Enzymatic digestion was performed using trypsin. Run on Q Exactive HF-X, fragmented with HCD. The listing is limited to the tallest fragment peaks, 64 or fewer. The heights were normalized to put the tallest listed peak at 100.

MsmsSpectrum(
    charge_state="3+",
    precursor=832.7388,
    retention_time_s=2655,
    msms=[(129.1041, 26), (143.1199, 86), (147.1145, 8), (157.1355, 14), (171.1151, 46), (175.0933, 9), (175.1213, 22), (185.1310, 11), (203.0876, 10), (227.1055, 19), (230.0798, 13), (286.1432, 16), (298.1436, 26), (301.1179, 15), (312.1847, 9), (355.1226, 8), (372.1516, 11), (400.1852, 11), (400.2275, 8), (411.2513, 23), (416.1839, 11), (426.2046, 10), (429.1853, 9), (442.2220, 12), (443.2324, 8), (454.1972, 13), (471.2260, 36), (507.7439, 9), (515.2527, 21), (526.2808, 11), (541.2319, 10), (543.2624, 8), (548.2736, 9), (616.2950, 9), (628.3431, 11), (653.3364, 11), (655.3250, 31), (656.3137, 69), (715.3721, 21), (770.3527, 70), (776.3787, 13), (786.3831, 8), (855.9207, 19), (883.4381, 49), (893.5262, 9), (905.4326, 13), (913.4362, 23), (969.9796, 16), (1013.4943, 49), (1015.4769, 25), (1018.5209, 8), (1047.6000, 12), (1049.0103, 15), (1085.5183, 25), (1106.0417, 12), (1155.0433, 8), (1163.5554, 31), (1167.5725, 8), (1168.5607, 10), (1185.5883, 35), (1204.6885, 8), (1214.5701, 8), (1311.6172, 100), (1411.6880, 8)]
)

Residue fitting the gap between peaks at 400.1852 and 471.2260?
Gap: 71.0408 | Match: alanine (A) | Residue mass: 71.0371

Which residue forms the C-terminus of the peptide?
R, arginine.

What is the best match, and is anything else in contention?
1) AVDNASIDGDKVPEAMIDEDVHR (prob. 99%)

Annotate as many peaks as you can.
175.1213 [y1]; 312.1847 [y2]; 411.2513 [y3]; 526.2808 [y4]; 655.3250 [y5]; 770.3527 [y6]; 883.4381 [y7]; 442.2220 [y7^2]; 507.7439 [y8^2]; 1085.5183 [y9]; 543.2624 [y9^2]; 1214.5701 [y10]; 1311.6172 [y11]; 656.3137 [y11^2]; 855.9207 [y15^2]; 913.4362 [y16^2]; 969.9796 [y17^2]; 1013.4943 [y18^2]; 1049.0103 [y19^2]; 1106.0417 [y20^2]; 1163.5554 [y21^2]; 171.1151 [b2]; 286.1432 [b3]; 400.1852 [b4]; 471.2260 [b5]; 1185.5883 [b12]; 1411.6880 [b14]; 1155.0433 [y21-17^2]; 454.1972 [b5-17]; 541.2319 [b6-17]; 653.3364 [b7-18]; 1167.5725 [b12-18]; 1168.5607 [b12-17]; 143.1199 [a2]; 443.2324 [a5]; 175.0933 [int. AM-28]; 203.0876 [int. AM]; 227.1055 [int. PE]; 230.0798 [int. DN]; 298.1436 [int. PEA]; 301.1179 [int. DNA]; 400.2275 [int. GDKV]; 416.1839 [int. DGDK]; 429.1853 [int. PEAM]

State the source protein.
Trigger factor (tig, A0AB35FYB7, Leuconostoc gelidum), residues 298 to 320 (not unique: other genes encoding it, 1).

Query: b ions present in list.
b2, b3, b4, b5, b12 and b14.

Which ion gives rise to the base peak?
The peak at m/z 1311.6172 is the ion y11, which here means the last 11 residues (PEAMIDEDVHR), charge 1+.

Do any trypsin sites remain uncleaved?
1; cleavage was missed after K11.